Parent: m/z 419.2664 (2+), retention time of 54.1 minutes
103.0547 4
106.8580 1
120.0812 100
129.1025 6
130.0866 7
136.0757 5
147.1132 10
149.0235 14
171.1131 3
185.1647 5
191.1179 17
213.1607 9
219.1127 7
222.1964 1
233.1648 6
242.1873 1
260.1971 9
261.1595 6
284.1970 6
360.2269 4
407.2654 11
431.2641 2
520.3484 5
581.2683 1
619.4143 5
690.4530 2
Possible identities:
  FAVIFLK - almost certain
Modifications: none | Mass error: +2.7 ppm | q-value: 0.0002
Peak assignments: 120.0812 = F immonium | 191.1179 = a2+ | 407.2654 = y3+ | 147.1132 = y1+ | 260.1971 = y2+ | 213.1607 = internal VI | 219.1127 = b2+ | 130.0866 = y1-NH3+ | 233.1648 = internal IF-CO | 284.1970 = internal AVI | 261.1595 = internal IF | 129.1025 = y1-H2O+ | 619.4143 = y5+ | 185.1647 = internal VI-CO | 520.3484 = y4+ | 360.2269 = internal VIF | 171.1131 = internal AV | 690.4530 = y6+ | 431.2641 = b4+ | 242.1873 = y2-H2O+

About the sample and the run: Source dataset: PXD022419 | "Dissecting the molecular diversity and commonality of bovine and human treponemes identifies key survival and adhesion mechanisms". The sample was digested using trypsin. The peptides were measured on Q Exactive.